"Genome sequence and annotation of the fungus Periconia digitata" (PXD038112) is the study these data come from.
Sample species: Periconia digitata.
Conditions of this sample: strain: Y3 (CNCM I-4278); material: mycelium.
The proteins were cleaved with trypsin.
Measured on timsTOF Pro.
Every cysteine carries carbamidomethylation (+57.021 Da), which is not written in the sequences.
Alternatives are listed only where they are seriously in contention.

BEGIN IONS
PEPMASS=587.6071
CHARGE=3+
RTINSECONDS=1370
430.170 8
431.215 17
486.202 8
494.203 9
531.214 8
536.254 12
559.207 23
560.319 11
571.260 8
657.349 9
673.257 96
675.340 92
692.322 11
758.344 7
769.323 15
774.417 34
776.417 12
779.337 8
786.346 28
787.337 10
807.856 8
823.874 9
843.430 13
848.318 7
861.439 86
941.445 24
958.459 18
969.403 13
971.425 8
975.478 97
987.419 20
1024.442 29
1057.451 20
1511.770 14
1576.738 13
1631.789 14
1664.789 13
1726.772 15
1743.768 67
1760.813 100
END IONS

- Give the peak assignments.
  b4 430.170
b5 559.207
y4 560.319
b6 673.257
y5 675.340
a7 758.344
b7-NH3 769.323
y6 774.417
b7 786.346
b14 2+ 807.856
y14-NH3 2+ 823.874
y7-H2O 843.430
y7 861.439
y8-NH3 958.459
b9-H2O 969.403
y8 975.478
b9 987.419
y13 1576.738
parent 1760.813

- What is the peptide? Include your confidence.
  1. PSNMENLNSVDYLHK (near certain)

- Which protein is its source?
  histone deacetylase (PDIGIT_LOCUS7996, A0A9W4UHR0), residues 360 to 374.